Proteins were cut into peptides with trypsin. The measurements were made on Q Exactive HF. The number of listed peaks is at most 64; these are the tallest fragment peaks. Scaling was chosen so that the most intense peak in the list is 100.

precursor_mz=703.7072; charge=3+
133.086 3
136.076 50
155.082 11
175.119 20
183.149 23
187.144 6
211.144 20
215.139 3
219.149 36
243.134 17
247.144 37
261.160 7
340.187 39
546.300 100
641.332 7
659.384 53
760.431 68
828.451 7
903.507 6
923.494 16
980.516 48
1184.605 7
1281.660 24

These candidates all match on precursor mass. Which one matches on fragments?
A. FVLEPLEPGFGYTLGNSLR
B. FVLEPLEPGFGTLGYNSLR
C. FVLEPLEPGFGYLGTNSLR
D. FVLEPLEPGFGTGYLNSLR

Select A (FVLEPLEPGFGYTLGNSLR).

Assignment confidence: confident, 99%
Peak annotations: 136.076 is imm Y, 155.082 is int PG, 175.119 is y1, 183.149 is int PL-28, 187.144 is int TL-28, 211.144 is int PL, 215.139 is int TL, 219.149 is a2, 243.134 is int LE, 247.144 is b2, 340.187 is int LEP, 546.300 is y5, 641.332 is y12^2, 659.384 is y6, 760.431 is y7, 828.451 is b7, 923.494 is y8, 980.516 is y9, 1184.605 is y11, 1281.660 is y12